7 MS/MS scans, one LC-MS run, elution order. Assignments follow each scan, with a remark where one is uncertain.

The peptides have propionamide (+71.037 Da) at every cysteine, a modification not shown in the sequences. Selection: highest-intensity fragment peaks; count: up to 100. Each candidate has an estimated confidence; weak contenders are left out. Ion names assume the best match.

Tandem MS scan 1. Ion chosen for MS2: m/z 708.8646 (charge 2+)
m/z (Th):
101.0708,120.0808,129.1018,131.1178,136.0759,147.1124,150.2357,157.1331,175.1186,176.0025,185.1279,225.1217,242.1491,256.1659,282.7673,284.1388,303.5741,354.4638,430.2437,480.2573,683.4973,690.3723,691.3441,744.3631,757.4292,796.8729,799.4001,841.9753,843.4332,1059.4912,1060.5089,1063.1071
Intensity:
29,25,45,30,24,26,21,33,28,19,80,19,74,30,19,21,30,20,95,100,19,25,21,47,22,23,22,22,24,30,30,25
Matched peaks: 101.07 (immonium Q) | 129.10 (y_1-H2O+) | 147.11 (y_1+) | 157.13 (a_2+) | 185.13 (b_2+) | 256.17 (b_3+) | 430.24 (y_3+) | 744.36 (y_6+) | 843.43 (y_7+)
Top hit: LAATSEVGEQPWK selected as M+1
ID confidence: 99%

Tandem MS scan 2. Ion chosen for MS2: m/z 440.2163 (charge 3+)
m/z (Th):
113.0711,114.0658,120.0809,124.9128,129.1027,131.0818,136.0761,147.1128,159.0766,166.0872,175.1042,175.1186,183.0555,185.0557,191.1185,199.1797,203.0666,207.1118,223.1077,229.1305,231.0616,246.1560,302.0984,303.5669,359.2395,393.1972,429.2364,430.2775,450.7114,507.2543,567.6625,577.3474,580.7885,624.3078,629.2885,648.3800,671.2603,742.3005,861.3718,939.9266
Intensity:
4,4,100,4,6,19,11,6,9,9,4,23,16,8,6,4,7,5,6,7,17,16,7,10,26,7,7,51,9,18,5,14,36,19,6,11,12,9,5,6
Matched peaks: 120.08 (immonium F) | 131.08 (a_2+) | 159.08 (b_2+) | 175.12 (y_1+) | 229.13 (y_2-NH3+) | 246.16 (y_2+) | 359.24 (y_3+) | 393.20 (y_7++) | 430.28 (y_4+) | 450.71 (y_8++) | 507.25 (y_9++) | 577.35 (y_5+) | 580.79 (y_10++) | 624.31 (y_11++) | 648.38 (y_6+) | 671.26 (b_6+) | 742.30 (b_7+)
Top hit: ASFIDDAFALAR with a sodium ion in place of a proton (+21.982 Da); the site is not settled
ID confidence: 90%

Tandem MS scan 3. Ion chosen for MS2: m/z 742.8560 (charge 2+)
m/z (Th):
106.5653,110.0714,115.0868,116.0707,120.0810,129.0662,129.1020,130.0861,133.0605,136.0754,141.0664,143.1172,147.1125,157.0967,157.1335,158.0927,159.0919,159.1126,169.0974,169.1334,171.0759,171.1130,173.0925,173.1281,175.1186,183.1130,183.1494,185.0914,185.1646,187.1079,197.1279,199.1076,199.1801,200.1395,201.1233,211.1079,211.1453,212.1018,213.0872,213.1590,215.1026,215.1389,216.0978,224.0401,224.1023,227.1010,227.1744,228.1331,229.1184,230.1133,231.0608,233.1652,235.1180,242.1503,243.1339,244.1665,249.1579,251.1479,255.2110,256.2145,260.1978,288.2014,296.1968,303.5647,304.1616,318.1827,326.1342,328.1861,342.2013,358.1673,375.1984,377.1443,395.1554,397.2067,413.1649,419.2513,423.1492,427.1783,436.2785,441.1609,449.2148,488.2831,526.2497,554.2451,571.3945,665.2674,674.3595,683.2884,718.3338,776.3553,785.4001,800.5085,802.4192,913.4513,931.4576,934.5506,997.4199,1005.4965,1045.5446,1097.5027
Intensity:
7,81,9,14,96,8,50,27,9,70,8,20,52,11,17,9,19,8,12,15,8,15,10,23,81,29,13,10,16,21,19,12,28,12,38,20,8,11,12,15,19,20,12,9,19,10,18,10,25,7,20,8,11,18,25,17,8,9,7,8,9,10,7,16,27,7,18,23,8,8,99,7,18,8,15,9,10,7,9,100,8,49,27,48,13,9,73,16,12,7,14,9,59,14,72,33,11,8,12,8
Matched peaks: 158.09 (y_1-NH3+) | 159.09 (immonium W) | 175.12 (y_1+) | 201.12 (a_2+) | 211.11 (b_2-H2O+) | 229.12 (b_2+) | 304.16 (y_2+) | 326.13 (b_3-H2O+) | 358.17 (y_3-NH3+) | 375.20 (y_3+) | 413.16 (a_4+) | 423.15 (b_4-H2O+) | 441.16 (b_4+) | 488.28 (y_4+) | 526.25 (a_5+) | 554.25 (b_5+) | 674.36 (y_5+) | 683.29 (b_6+) | 785.40 (y_6-NH3+) | 802.42 (y_6+) | 913.45 (y_7-H2O+) | 931.46 (y_7+) | 997.42 (b_8+)
Top hit: EVDD[-18.0106]LEQWIAER
ID confidence: 45%
Competing matches: EVD[-18.0106]DLEQWIAER (40%)
These differ only in where the modification sits.

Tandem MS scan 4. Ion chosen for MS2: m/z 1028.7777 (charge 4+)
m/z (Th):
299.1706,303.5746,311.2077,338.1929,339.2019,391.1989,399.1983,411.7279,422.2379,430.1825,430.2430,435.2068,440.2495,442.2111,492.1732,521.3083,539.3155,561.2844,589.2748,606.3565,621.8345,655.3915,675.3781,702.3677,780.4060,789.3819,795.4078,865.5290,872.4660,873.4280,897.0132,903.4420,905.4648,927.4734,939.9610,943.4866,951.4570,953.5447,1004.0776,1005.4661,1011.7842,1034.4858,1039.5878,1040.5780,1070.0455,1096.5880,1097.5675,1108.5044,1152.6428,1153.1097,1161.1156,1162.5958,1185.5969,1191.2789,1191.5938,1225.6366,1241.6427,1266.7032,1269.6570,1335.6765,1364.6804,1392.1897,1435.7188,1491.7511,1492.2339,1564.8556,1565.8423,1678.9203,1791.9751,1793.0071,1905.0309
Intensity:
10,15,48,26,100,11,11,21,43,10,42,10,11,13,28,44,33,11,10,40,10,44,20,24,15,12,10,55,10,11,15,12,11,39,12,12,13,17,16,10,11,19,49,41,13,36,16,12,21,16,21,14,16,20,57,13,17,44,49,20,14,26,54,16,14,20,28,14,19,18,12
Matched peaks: 299.17 (int. LNA) | 339.20 (int. VPAA) | 422.24 (b_5-H2O+) | 430.24 (y_3+) | 435.21 (int. ICF) | 440.25 (b_5+) | 442.21 (int. PGIC) | 521.31 (b_6-H2O+) | 539.32 (b_6+) | 589.27 (int. PGICF) | 655.39 (y_5+) | 675.38 (b_8-H2O+) | 865.53 (y_7+) | 1039.59 (y_8+) | 1096.59 (y_19++) | 1152.64 (y_9+) | 1161.12 (y_20++) | 1225.64 (y_21++) | 1266.70 (y_10+) | 1491.75 (y_27++) | 1564.86 (y_13+) | 1791.98 (y_15+)
Top hit: TVPAAVPGICFLSGGMSEEDATLNLNAINLCPLPKPWK selected as M+3
ID confidence: 80%
Competing matches: TVPAAVPGICFLSGGMSEEDATLNLN[+0.9840]AINLCPLPKPWK selected as M+2 (5%)
A deamidated peptide is hard to tell from a heavier isotope of the unmodified one.

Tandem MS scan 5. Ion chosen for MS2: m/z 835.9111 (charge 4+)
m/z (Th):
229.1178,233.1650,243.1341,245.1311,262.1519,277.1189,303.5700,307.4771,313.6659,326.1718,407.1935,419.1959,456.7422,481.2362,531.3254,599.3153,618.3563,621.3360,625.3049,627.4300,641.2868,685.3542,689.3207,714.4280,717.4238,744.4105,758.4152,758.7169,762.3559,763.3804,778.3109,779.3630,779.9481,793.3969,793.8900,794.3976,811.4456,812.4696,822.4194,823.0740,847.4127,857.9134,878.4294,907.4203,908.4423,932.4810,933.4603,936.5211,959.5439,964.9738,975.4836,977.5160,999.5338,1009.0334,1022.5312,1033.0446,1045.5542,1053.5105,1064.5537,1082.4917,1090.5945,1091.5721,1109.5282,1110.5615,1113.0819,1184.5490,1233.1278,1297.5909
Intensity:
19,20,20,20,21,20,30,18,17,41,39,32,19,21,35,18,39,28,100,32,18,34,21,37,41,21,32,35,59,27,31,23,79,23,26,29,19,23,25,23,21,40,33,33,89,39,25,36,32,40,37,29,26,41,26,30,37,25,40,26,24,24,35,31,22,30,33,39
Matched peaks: 262.15 (y_2+) | 326.17 (int. PDL) | 407.19 (int. PPPD) | 625.30 (y_5+) | 685.35 (y_11++) | 762.36 (y_6+) | 778.31 (b_6+) | 793.40 (y_13++) | 857.91 (y_14++) | 908.44 (y_15++) | 964.97 (y_16++) | 1022.53 (y_8+) | 1109.53 (y_9+) | 1297.59 (b_11+)
Top hit: WYQADNPPPDLLLTESEFLSFLHPEHSR selected as M+2
ID confidence: 90%

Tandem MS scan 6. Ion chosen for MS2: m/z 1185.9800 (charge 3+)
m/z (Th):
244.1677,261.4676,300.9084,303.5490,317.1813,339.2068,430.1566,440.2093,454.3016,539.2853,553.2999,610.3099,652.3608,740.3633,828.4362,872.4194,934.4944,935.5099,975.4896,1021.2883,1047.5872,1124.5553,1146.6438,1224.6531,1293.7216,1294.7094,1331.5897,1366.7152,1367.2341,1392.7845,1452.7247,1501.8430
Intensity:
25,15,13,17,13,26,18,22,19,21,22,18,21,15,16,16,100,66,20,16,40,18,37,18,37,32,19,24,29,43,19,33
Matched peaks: 430.16 (int. QDAD) | 440.21 (int. PENV) | 553.30 (b_5+) | 652.36 (b_6+) | 934.49 (y_7+) | 1047.59 (y_8+) | 1146.64 (y_9+) | 1293.72 (y_10+) | 1366.72 (y_24++) | 1392.78 (y_11+)
Top hit: LPENVVAVANLSEAVQDADLLVFVIPHQFIHR selected as M+2
ID confidence: 90%

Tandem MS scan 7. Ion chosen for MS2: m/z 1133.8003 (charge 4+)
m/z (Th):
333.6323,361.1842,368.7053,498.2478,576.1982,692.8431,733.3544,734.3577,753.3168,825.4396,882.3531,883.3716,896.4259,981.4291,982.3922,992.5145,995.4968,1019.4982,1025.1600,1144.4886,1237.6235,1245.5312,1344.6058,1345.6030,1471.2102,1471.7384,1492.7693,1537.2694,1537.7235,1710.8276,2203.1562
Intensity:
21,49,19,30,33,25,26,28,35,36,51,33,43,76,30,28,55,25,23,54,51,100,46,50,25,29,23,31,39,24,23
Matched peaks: 361.18 (y_3+) | 498.25 (b_8++) | 692.84 (b_11++) | 733.35 (b_6+) | 734.36 (b_6+ 13C) | 753.32 (y_6+) | 882.35 (y_7+) | 896.43 (b_7+) | 981.43 (y_8+) | 995.50 (b_8+) | 1144.49 (y_9+) | 1237.62 (b_10+) | 1245.53 (y_10+) | 1344.61 (y_11+) | 1345.60 (y_11+ 13C) | 1471.21 (b_25++)
Top hit: RQEGYVYVLEFYGTNTLEVIHVSENMLVTYVENYDGER selected as M+3
ID confidence: 85%

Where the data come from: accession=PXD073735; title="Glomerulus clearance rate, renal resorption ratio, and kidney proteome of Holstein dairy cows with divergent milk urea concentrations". Species sampled: Bos taurus. Sample details: strain: German Holstein; material: kidney cortex and medulla; medium: total mixed ration, 15% crude protein. Peptides were generated by digestion with trypsin. The spectra were recorded on Q Exactive HF.